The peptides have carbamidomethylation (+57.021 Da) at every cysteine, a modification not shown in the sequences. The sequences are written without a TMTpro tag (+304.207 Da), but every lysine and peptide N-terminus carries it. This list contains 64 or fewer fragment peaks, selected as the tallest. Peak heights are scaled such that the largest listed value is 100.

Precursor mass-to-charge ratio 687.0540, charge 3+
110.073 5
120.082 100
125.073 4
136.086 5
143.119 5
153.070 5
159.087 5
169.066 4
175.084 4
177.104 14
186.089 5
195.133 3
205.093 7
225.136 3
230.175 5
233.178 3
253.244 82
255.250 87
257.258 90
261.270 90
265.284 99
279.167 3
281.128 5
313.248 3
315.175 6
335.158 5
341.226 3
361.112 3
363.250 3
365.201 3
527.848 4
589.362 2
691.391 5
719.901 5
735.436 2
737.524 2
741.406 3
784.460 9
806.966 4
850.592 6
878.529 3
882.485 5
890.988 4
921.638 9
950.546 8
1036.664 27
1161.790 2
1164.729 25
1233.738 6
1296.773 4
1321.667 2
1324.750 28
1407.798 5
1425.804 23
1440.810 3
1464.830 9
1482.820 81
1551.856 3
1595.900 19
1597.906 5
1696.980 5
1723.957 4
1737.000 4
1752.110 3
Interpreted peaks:
mz,ion
279.167,y2 +FL
737.524,b1 +K
850.592,b2 +L
921.638,b3 +A
1036.664,b4 +D
1164.729,b5 +Q
1324.750,b6 +C
1425.804,b7 +T
1482.820,b8 +G
1595.900,b9 +L
1723.957,b10 +Q
890.988,b11++ +G
1407.798,b7-H2O
1464.830,b8-H2O
882.485,b11-NH3++
120.082,F immonium
Best hit: KLADQCTGLQGFL
Match confidence: firm
Mods: only the fixed ones | Chemical formula: C79[13C]14H153N19[15N]4O26S | Monoisotopic mass: 2058.1429 Da | Precursor mass error: -1.3 ppm | Share of listed intensity explained: 35% | Bond coverage: 11 of 12 | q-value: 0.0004 | Measured neutral mass: 2058.140 Da | Specificity: one end was not made by the enzyme | Residues the ladder does not order: F12-L13

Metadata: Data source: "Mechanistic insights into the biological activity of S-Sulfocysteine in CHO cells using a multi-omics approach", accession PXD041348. Sample: Cricetulus griseus. Experimental condition: run type: fraction series; strain: CHO-K1 GS; material: cells; extract: tryptic peptides, high pH reversed-phase fraction; fraction: fraction 4. Enzyme used for proteolysis: trypsin. Data acquired on timsTOF Pro.